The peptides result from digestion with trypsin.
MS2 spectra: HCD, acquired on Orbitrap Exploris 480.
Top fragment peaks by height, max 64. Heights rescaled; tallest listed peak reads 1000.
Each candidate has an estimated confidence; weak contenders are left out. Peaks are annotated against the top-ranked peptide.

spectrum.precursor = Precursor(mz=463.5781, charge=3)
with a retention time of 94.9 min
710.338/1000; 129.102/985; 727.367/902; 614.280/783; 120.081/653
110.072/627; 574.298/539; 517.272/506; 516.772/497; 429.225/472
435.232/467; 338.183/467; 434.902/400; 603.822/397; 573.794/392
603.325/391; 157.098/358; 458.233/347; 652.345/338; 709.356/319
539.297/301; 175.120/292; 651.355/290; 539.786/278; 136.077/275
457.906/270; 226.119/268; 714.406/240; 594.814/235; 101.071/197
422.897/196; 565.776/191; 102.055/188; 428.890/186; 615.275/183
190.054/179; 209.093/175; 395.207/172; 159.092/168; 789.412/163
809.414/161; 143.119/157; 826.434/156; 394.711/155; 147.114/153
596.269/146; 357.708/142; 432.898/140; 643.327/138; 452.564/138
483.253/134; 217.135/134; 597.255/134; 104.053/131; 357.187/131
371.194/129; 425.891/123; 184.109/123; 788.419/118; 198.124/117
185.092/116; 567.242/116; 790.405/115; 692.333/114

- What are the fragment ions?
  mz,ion
110.072,immonium H
120.081,immonium F
175.120,y1
226.119,b2-NH3
357.187,b3
394.711,y6^2
457.906,precursor-NH3^3
516.772,y8^2
517.272,y8^2+i
573.794,y9^2
574.298,y9^2+i
651.355,y5
788.419,y6

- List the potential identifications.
  NKNPFHFNSKR
Assignment confidence: very strong

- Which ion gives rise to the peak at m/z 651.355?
  The m/z 651.355 peak is y5, meaning the last 5 residues (FNSKR), charge 1+.

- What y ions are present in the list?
  y1, y5, y6, y8 and y9.